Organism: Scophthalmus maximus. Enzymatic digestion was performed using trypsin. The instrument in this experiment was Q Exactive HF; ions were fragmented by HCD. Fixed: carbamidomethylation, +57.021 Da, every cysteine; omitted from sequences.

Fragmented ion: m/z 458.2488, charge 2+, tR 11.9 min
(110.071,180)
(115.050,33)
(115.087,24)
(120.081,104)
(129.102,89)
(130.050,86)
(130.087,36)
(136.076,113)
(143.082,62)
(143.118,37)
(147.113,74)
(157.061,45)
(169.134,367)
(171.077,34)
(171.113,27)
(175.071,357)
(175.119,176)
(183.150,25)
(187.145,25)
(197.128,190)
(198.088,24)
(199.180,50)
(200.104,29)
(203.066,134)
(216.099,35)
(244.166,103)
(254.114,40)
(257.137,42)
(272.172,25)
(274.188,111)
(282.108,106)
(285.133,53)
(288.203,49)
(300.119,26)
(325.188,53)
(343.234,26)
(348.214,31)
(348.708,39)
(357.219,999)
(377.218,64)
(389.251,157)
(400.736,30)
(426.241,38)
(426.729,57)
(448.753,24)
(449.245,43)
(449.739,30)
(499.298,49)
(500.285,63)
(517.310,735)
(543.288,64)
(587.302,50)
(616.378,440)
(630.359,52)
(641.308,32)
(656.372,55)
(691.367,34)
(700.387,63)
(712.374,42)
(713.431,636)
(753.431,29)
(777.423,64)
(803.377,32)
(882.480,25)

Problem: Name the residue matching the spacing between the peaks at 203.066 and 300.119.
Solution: Gap of 97.053 observed, consistent with residue mass 97.053 for proline (P).

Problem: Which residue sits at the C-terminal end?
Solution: It is arginine (R).

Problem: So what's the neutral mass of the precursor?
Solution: (m/z − 1.00728) × 2 = 914.483 Da.

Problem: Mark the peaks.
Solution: 175.119 [y1+]; 288.203 [y2+]; 389.251 [y3+]; 517.310 [y4+]; 616.378 [y5+]; 713.431 [y6+]; 357.219 [y6++]; 400.736 [y7++]; 203.066 [b2+]; 300.119 [b3+]; 499.298 [y4-H2O+]; 500.285 [y4-NH3+]; 348.214 [y6-H2O++]; 348.708 [y6-NH3++]; 282.108 [b3-H2O+]; 175.071 [a2+]; 449.245 [p-H2O++]; 449.739 [p-NH3++]; 169.134 [internal PV-CO]; 197.128 [internal PV]; 325.188 [internal PVQ]

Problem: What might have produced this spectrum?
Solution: {"DSPVQTIR": 0.99}

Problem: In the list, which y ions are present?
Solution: y1, y2, y3, y4, y5, y6 and y7.

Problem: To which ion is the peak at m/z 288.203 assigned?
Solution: You are looking at y2+ at m/z 288.203, which corresponds to the last 2 residues (IR), charge 1+.

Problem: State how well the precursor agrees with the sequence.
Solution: The deviation from the calculated m/z of 458.2483 is +1.0 ppm.

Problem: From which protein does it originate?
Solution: Alanine--glyoxylate aminotransferase 2, mitochondrial (F2P81_016129, A0A6A4SKN4), residues 245 to 252; the same sequence is also encoded elsewhere (other genes: 2).